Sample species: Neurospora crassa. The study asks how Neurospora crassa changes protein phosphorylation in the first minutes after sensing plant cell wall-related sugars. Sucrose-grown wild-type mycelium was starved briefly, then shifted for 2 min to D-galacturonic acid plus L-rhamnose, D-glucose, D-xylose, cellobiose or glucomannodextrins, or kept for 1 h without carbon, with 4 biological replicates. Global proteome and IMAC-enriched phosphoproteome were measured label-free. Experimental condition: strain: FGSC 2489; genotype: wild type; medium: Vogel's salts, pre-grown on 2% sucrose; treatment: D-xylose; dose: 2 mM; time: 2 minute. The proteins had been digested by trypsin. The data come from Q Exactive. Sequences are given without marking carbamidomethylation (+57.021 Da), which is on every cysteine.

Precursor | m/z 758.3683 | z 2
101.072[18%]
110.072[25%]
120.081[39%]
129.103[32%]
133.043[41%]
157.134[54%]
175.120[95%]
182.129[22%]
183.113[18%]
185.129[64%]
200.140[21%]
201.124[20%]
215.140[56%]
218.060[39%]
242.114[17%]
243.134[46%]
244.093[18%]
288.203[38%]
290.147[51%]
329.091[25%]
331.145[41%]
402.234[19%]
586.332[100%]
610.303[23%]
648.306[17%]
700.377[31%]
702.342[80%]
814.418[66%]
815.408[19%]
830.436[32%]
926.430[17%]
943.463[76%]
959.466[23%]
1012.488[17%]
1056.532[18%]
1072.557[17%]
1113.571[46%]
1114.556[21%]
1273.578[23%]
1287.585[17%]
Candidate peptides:
* IECGLENNPNSIR, high, 99%
PTMs: only the fixed ones
Molecular formula: C61H102N20O23S
Mass error: +4.8 ppm
Explained intensity: 55%
Backbone bonds with an ion: 9 of 12
Species: Neurospora crassa
Measured neutral mass: 1514.722 Da
Peak identities: 133.043 (imm C(cam)); 175.120 (y1); 183.113 (internal SI-H2O); 201.124 (internal SI); 215.140 (a2); 218.060 (internal CG); 243.134 (b2); 244.093 (internal EN); 288.203 (y2); 331.145 (internal CGL); 586.332 (y5); 700.377 (y6); 814.418 (y7); 926.430 (y8-NH3); 943.463 (y8); 1056.532 (y9); 1113.571 (y10); 1273.578 (y11)